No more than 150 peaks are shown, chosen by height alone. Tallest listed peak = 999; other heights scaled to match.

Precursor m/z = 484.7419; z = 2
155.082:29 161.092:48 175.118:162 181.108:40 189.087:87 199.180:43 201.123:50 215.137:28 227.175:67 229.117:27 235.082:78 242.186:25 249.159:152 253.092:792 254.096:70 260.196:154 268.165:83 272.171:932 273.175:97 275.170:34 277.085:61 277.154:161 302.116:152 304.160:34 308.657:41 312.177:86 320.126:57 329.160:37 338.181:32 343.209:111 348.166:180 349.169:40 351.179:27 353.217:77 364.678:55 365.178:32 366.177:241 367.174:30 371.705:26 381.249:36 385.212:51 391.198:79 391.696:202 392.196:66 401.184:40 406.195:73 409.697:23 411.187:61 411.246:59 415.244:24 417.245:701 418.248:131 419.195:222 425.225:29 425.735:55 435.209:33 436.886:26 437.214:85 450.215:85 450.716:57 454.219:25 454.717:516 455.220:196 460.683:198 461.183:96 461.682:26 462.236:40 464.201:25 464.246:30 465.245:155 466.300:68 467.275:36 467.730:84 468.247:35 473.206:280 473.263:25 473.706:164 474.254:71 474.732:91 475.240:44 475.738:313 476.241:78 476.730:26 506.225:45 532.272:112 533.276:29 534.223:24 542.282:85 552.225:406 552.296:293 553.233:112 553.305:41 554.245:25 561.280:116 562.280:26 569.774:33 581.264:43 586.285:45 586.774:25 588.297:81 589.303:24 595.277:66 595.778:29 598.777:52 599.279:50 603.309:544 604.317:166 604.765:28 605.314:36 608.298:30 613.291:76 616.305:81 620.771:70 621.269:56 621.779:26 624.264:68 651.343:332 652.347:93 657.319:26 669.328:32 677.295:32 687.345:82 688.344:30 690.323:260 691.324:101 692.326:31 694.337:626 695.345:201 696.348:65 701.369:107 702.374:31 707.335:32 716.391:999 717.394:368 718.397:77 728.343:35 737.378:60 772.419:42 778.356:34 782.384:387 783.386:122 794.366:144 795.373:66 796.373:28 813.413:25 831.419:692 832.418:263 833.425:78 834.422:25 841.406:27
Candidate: HN(deam)IADLER, high
Formula: C40H65N13O15 | Calculated monoisotopic mass: 967.4723 Da | Precursor error: -3.2 ppm | Intensity explained: 37%
Annotation: y1 (175.118), b2-H2O (235.082), b2 (253.092), b2 M+1 (254.096), y2 (304.160), a3 (338.181), b3-H2O (348.166), b3-H2O M+1 (349.169), b3 (366.177), y3 (417.245), y3 M+1 (418.248), b4 (437.214), parent-H2O 2+ (475.738), parent-H2O 2+ M+1 (476.241), y4 (532.272), y4 M+1 (533.276), y5-NH3 (586.285), y5 (603.309), y5 M+1 (604.317), y6 (716.391), y6 M+1 (717.394), y6 M+2 (718.397), b7 (794.366), b7 M+1 (795.373), b7 M+2 (796.373), y7-H2O (813.413), y7 (831.419), y7 M+1 (832.418), y7 M+2 (833.425), y7 M+3 (834.422)

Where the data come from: Digest: trypsin. Mass spectrometer LTQ Orbitrap Velos, fragmentation CID.